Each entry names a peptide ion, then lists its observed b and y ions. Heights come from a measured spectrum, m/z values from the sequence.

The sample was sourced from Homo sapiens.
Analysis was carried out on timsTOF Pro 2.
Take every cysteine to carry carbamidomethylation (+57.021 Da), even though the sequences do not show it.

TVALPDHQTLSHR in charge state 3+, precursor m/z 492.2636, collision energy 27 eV
545.773 : 100 y9 2+
602.315 : 49 y10 2+
637.834 : 41 y11 2+
272.160 : 19 b3
687.368 : 19 y12 2+
371.204 : 19 y6 2+
613.342 : 17 y5
597.324 : 17 b6
497.247 : 16 y8 2+
439.733 : 14 y7 2+
741.400 : 13 y6
878.459 : 11 y7
312.178 : 11 y2
512.294 : 10 y4
993.486 : 9 y8
399.210 : 5 y3
1090.539 : 4 y9

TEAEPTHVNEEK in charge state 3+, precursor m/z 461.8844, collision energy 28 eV
477.238 : 100 y8 2+
618.309 : 76 y5
378.188 : 54 y6 2+
953.469 : 48 y8
231.098 : 40 b2
856.416 : 40 y7
428.712 : 37 y7 2+
541.759 : 34 y9 2+
519.241 : 33 y4
755.368 : 33 y6
405.198 : 24 y3
302.135 : 22 b3
577.278 : 21 y10 2+
431.177 : 15 b4
276.155 : 4 y2
203.103 : 4 y3 2+
629.278 : 4 b6
641.799 : 4 y11 2+

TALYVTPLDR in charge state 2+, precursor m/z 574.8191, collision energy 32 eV
500.283 : 100 y4
601.330 : 88 y5
700.399 : 83 y6
863.462 : 77 y7
286.176 : 34 b3
449.239 : 32 b4
976.546 : 26 y8
548.308 : 20 b5
403.230 : 16 y3
290.146 : 6 y2
1047.583 : 5 y9

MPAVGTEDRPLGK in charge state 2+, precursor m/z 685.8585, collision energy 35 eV
414.271 : 100 y4
1071.579 : 92 y10
399.206 : 85 b4
300.138 : 81 b3
1142.616 : 65 y11
814.442 : 59 y7
685.399 : 53 y6
686.318 : 51 b7
957.446 : 48 b9
570.372 : 29 y5
972.511 : 13 y9

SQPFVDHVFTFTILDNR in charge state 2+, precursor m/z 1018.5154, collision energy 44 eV
404.189 : 100 y3
731.405 : 91 y6
460.219 : 80 b4
313.151 : 60 b3
289.162 : 58 y2
674.314 : 57 b6
1158.558 : 55 b10
630.357 : 48 y5
878.473 : 46 y7
910.442 : 42 b8
979.521 : 40 y8
517.273 : 38 y4
559.287 : 38 b5
1126.589 : 17 y9